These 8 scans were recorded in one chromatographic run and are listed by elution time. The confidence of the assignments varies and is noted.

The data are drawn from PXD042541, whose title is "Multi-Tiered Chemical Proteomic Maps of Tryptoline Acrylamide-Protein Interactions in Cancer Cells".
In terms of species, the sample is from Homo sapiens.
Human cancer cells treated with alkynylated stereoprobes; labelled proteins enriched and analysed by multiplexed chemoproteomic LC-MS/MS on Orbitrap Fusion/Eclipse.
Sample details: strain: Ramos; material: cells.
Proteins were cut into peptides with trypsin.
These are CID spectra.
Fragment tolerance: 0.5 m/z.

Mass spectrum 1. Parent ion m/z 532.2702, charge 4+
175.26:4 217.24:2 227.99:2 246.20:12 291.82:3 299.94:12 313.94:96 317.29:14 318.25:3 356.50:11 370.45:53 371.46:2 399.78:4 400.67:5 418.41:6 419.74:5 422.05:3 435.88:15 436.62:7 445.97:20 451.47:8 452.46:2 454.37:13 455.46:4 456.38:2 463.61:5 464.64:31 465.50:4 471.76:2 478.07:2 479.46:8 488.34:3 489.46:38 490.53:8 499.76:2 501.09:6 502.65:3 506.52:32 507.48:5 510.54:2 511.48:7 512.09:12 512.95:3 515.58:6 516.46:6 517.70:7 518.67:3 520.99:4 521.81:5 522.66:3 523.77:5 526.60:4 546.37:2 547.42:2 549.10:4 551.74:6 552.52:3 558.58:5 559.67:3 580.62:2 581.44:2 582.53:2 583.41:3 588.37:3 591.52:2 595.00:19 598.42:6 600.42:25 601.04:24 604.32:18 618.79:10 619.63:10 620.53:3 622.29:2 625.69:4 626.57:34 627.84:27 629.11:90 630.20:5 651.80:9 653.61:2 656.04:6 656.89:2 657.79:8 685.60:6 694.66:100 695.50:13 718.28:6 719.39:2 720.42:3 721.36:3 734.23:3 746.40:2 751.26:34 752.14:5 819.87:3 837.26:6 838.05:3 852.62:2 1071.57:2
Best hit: (tmtpro)-IAHIMGPPDRC(triox)EHAAR
Confidence: 0.90
Chemical formula: C82[13C]7H145N27[15N]2O27S2
Cleavages seen: 12 of 15
From protein: Far upstream element-binding protein 2 (KHSRP, Q92945)
Protein positions: 369-384
Precursor neutral mass: 2125.052 Da
Peak assignments: {"y1": 175.26, "y2": 246.20, "b3^2+": 313.94, "y3": 317.29, "b4^2+": 370.45, "b1": 418.41, "b5^2+": 435.88, "y7^2+": 445.97, "y4": 454.37, "y4 isotope": 455.46, "b6^2+": 464.64, "b2": 489.46, "b2 isotope": 490.53, "y5": 583.41, "y10^2+": 600.42, "b13^3+": 604.32, "b9^2+": 618.79, "b3": 626.57, "b14^3+": 627.84, "y11^2+": 629.11, "b15^3+": 651.80, "y12^2+": 694.66, "y13^2+": 751.26}

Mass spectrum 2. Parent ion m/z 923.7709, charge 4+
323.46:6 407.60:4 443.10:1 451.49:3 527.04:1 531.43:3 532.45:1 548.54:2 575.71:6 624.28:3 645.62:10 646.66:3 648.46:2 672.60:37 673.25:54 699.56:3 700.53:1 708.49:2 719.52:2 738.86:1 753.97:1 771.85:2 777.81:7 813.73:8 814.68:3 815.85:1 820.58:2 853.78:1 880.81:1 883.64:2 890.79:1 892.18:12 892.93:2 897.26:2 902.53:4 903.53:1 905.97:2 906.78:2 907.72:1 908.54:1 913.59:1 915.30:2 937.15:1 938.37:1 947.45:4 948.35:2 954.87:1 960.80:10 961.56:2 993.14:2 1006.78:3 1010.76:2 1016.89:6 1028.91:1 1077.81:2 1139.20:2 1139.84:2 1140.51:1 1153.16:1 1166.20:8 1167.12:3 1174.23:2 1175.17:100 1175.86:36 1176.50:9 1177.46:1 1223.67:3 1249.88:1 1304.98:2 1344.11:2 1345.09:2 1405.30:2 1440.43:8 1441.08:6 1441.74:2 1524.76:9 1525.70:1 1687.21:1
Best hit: (tmtpro)-EEGK(tmtpro)GPVAVTGASTPEGTAPPPPAAPAPPK(tmtpro) via the M+1 peak
Confidence: 0.85
Chemical formula: C147[13C]21H271N35[15N]6O50
Cleavages seen: 4 of 29
From protein: Nonsense-mediated mRNA decay factor SMG9 (SMG9, Q9H0W8)
Protein positions: 105-134
Precursor neutral mass: 3691.054 Da (M+1 peak)
Peak assignments: {"y3^2+": 323.46, "y5^2+": 407.60, "y1": 451.49, "y2-17": 531.43, "y2-17 isotope": 532.45, "y3": 645.62, "y3 isotope": 646.66, "y11^2+": 672.60, "y5": 813.73, "y5 isotope": 814.68}

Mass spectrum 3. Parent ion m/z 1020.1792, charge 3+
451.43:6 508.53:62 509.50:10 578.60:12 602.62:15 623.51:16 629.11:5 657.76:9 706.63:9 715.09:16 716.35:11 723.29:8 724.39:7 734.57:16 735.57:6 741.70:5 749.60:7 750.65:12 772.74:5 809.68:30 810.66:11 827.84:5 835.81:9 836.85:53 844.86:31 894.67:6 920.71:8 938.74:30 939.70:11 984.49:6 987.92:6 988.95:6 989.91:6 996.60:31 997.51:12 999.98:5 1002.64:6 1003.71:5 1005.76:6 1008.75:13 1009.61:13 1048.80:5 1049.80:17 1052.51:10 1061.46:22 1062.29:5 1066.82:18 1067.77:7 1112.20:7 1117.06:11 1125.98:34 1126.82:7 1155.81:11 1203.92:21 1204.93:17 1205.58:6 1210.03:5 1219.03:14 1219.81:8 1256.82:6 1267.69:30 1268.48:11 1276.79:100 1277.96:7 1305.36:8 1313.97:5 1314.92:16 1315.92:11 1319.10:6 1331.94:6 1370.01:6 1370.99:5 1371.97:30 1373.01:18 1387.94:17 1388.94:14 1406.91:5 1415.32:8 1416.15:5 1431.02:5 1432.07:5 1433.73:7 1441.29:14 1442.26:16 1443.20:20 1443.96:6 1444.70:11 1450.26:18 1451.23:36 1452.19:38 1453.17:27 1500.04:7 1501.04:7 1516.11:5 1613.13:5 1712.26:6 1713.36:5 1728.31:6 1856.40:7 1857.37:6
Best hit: no confident match
Precursor neutral mass: 3057.516 Da

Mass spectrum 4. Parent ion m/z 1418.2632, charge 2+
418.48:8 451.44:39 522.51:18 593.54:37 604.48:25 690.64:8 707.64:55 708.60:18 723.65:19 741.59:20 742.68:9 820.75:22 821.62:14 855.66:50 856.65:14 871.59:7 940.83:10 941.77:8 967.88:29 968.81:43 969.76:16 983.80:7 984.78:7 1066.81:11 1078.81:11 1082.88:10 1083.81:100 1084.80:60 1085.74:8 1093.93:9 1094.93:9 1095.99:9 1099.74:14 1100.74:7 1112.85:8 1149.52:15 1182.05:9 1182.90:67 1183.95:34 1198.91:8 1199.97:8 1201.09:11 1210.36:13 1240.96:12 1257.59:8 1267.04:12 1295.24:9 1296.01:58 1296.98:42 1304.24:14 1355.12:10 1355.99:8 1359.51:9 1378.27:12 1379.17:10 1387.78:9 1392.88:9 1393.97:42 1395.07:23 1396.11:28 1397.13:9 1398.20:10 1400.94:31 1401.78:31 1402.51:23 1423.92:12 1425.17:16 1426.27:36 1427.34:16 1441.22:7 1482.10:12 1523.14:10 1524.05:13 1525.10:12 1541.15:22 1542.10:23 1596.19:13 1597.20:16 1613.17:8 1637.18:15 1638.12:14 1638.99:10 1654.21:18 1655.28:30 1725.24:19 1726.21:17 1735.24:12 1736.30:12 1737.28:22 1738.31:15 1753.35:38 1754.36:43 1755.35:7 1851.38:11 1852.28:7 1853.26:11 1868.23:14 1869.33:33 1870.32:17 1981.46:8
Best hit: unassigned
Precursor neutral mass: 2834.512 Da

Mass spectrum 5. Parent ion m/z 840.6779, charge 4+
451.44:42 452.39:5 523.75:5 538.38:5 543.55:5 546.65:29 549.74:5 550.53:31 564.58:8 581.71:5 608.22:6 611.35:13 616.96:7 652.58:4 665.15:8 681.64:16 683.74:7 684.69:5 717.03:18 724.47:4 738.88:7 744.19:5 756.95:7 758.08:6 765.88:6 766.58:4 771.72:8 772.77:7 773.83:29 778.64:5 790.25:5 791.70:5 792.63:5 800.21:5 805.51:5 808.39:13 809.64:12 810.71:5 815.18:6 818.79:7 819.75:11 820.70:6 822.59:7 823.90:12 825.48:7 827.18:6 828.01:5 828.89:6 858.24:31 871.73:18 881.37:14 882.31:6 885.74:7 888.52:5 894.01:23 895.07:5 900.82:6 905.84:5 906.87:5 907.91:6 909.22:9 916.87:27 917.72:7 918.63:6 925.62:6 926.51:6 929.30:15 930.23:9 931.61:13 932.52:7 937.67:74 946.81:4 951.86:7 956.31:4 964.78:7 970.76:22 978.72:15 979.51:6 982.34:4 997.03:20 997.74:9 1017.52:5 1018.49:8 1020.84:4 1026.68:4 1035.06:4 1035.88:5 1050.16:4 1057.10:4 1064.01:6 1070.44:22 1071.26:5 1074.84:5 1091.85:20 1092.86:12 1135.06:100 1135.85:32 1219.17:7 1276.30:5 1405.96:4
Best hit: (tmtpro)-AYHEQLSVAEITN(deam)AC(cam)FEPANQMVK(tmtpro)
Confidence: 0.95
Chemical formula: C135[13C]14H233N33[15N]4O46S2
Cleavages seen: 10 of 23
Precursor neutral mass: 3358.682 Da
Peak assignments: {"y1": 451.44, "y1 isotope": 452.39, "y7^2+": 546.65, "y2": 550.53, "y3": 681.64, "b10^2+": 717.03, "b11^2+": 773.83, "y4-17": 792.63, "b4": 805.51, "y4": 809.64, "y4 isotope": 810.71, "b12^2+": 823.90, "b15^2+": 997.03, "y7": 1091.85, "y7 isotope": 1092.86, "b17^2+": 1135.06, "b20^2+": 1276.30}

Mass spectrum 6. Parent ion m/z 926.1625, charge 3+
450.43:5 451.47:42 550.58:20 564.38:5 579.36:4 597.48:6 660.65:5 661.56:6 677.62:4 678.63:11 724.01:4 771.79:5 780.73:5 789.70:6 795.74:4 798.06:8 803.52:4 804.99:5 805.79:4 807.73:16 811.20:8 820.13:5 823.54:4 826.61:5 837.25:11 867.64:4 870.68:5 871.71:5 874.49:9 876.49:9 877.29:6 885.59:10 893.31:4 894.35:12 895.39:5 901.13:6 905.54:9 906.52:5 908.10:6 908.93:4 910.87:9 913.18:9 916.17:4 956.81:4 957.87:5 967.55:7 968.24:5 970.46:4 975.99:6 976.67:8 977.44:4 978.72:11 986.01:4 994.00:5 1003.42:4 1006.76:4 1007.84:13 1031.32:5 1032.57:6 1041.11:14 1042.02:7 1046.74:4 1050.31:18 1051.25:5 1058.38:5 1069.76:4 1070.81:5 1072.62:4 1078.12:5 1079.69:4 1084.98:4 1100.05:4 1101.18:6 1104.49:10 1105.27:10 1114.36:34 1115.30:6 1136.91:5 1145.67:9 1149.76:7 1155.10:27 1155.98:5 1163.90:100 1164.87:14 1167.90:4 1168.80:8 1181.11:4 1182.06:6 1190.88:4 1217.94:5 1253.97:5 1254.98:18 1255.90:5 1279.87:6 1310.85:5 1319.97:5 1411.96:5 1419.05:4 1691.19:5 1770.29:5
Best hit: TVEEVLGHFGVNESTGLSLEQVK(tmtpro)
Confidence: 0.75
Precursor neutral mass: 2775.466 Da
Peak assignments: {"y1": 451.47, "y2": 550.58, "y3-18": 660.65, "y3-17": 661.56, "y3": 678.63, "y4-18": 789.70, "y4": 807.73, "b17^2+": 885.59, "y15^2+": 956.81, "y6": 1007.84, "b20-18^2+": 1041.11, "b20^2+": 1050.31, "b10": 1069.76, "b21-18^2+": 1105.27, "b21^2+": 1114.36, "b22^2+": 1163.90, "b11": 1168.80, "b13": 1411.96}

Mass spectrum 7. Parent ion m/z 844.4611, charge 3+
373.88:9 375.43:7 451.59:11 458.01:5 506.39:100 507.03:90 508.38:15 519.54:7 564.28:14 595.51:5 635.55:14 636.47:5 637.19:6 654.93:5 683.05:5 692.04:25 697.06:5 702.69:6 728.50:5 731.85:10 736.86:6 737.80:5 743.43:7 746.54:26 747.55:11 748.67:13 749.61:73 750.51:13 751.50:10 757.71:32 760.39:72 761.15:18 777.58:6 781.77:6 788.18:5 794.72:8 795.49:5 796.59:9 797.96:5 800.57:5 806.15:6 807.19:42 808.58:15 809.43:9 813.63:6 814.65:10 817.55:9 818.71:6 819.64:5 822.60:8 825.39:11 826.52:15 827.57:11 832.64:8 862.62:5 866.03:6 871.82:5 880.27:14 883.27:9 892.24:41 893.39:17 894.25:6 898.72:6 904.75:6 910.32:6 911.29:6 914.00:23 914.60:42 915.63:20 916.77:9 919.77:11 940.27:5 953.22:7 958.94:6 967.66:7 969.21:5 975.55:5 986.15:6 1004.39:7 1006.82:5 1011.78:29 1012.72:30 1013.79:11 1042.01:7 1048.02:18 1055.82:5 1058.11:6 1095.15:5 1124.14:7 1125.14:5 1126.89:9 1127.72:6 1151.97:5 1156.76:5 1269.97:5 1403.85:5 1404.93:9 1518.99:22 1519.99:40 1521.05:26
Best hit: not identified
Precursor neutral mass: 2530.361 Da

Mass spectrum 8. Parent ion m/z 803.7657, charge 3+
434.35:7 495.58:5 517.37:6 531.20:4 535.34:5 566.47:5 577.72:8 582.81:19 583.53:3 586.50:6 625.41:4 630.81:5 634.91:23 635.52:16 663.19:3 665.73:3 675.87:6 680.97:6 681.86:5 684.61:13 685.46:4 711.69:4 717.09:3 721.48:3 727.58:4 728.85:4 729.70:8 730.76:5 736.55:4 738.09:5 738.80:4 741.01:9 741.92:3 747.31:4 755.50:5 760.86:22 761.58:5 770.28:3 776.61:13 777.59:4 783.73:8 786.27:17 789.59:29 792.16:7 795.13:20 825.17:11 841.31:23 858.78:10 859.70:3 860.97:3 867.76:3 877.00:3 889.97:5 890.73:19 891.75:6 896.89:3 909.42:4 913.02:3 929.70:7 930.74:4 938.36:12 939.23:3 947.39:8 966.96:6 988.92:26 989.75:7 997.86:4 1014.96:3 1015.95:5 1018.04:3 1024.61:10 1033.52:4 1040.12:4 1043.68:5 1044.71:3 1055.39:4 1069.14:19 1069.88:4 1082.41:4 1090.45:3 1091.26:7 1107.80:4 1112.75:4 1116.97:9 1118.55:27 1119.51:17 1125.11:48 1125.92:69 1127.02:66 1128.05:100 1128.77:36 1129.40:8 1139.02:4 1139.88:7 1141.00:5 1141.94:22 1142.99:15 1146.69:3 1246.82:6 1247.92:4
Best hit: (tmtpro)-ETPEEVAADVLAEVITAAVR plus a sodium ion in place of a proton (+21.982 Da), site not determined
Confidence: 0.90
From protein: A-kinase anchor protein 8 (AKAP8, O43823)
Protein positions: 568-587
Precursor neutral mass: 2408.275 Da
Peak assignments: {"b10^2+": 684.61, "y7": 729.70, "y7 isotope": 730.76, "b11^2+": 741.01, "y15^2+": 760.86, "b4": 761.58, "b12^2+": 776.61, "y16^2+": 825.17, "b13^2+": 841.31, "y8": 858.78, "y8 isotope": 859.70, "b5 or b14^2+": 890.73, "y18^2+ or b15-18^2+": 938.36, "b15^2+": 947.39, "y19^2+ or b16-18^2+": 988.92, "b19^2+": 1118.55, "y11": 1141.94, "y11 isotope": 1142.99}